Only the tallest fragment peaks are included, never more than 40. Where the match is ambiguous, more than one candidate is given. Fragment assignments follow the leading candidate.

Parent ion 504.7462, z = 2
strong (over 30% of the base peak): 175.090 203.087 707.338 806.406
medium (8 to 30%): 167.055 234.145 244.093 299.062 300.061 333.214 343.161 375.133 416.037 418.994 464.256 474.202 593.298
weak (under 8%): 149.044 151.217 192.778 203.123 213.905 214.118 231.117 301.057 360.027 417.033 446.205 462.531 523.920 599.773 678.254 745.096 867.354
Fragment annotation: 234.145 = y2, 333.214 = y3, 464.256 = y4, 593.298 = y5, 707.338 = y6, 806.406 = y7, 203.087 = b2, 175.090 = a2, 203.123 = int MV-CO, 214.118 = int VN, 231.117 = int MV, 244.093 = int NE, 343.161 = int VNE, 375.133 = int NEM, 474.202 = int MVNE
Candidate sequences:
* AMVNEMVSK | 0.99
Mods: none
Monoisotopic mass: 1007.4780 Da
Mass error: -0.1 ppm
Bond coverage: 6 of 8
Observed mass: 1007.478 Da
Stretches of unproven order: A1-M2, S8-K9

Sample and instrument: The sample comes from Arabidopsis thaliana. The study maps the protein interaction landscape of the plant SnRK1 kinase complex in Arabidopsis. This part holds affinity purification–mass spectrometry runs of GSrhino-tagged SnRK1 subunits and interactors, expressed in cell cultures or seedlings, with some experiments using DSP cross-linking or digitonin. Proteins were cut into peptides with trypsin.